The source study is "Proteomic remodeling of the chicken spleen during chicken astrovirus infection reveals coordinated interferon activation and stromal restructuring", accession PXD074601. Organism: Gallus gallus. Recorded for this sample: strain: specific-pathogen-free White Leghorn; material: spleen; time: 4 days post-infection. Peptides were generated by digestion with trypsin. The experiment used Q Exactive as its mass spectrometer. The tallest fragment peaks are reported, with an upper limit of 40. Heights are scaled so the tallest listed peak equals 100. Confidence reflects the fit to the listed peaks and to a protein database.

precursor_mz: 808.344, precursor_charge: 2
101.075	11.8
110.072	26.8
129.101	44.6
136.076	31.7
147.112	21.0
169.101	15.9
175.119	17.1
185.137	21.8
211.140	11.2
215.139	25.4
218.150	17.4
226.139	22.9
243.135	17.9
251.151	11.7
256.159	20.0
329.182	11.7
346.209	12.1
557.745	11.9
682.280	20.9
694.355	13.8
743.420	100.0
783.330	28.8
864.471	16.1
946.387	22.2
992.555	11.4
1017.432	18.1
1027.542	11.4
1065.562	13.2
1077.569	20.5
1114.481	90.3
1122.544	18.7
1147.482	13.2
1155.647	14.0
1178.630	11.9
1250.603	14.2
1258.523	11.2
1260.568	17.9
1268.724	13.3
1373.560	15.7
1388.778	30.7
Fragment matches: y1 +R (175.119), y6 (682.280), y7 +T (783.330), y8 +Y (946.387), y9 +A (1017.432), y10 +P (1114.481), y10^2+ (557.745), y12 +GS (1258.523), y13 +D (1373.560), b2 +LE (243.135), a2 (215.139), imm Y (136.076)
Best hit: LEDGSPAYTGPFC[Methylthio]GR
Certainty: 0.99
Alternative assignments: none in contention
Intensity explained: 35% | Bond coverage: 8 of 14 | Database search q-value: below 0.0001